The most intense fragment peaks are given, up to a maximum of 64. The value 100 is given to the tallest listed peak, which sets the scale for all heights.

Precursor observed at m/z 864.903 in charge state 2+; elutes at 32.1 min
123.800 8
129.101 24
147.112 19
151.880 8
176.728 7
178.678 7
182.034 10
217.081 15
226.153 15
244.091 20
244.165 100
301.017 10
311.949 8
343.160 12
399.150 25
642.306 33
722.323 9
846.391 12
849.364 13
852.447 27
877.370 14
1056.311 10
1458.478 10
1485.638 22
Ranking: {"SSSEVSYHPLPADDPK": "probable, 90%"}
Chemical formula: C75H113N19O28; Calculated monoisotopic mass: 1727.8002 Da; Backbone bonds with an ion: 4 of 15; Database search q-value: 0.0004; Source protein: UDP-glucuronate decarboxylase (Uxs, A0A0K2GFL2); Species: Nitrospira moscoviensis; Observed mass: 1727.791 Da; Stretches of unproven order: S1-H8, P9-L10, P11-D14
Peak identities:
y1-H2O: 129.101
y1: 147.112
int. SE: 217.081
y2-H2O: 226.153
b3-H2O: 244.091
y2: 244.165
int. PADD: 399.150
y6: 642.306
a8: 849.364
y8: 852.447
b8: 877.370
b14: 1485.638

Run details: The sample analysed here came from Nitrospira moscoviensis. Experimental condition: run type: fraction series; strain: M-1; genome: NZ_CP011801.1; material: cells; medium: NOB mineral salts medium with nitrite; setting: membrane bioreactor, steady state; extract: soluble protein fraction, high pH reversed-phase fractionated; fraction: high pH fraction 2. Proteolysis: trypsin. Tandem mass spectra were obtained on Q Exactive.